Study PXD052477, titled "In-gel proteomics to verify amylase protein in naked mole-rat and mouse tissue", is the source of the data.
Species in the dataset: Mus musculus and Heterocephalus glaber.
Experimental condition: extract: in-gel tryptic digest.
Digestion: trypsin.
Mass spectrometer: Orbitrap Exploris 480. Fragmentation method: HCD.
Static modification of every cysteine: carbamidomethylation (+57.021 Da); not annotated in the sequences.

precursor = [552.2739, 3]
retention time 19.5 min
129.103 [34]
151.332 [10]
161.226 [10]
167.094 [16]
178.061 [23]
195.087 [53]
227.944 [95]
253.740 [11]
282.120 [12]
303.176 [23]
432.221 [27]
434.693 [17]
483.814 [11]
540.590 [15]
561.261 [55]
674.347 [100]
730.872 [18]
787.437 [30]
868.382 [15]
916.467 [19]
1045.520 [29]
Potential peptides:
1) GHSEAKEEILEEQR, 0.99
Molecular formula: C68H111N21O27
Theoretical neutral mass: 1653.7958 Da
Mass error: +2.4 ppm
Explained intensity: 66%
Observed mass: 1653.800 Da
Order not shown by the fragments: G1-H2, E4-K6, Q13-R14
Annotated peaks:
| m/z | ion |
|---|---|
| 167.094 | a2 |
| 195.087 | b2 |
| 282.120 | b3 |
| 303.176 | y2 |
| 432.221 | y3 |
| 434.693 | b8++ |
| 561.261 | y4 |
| 674.347 | y5 |
| 730.872 | y12++ |
| 787.437 | y6 |
| 868.382 | b8 |
| 916.467 | y7 |
| 1045.520 | y8 |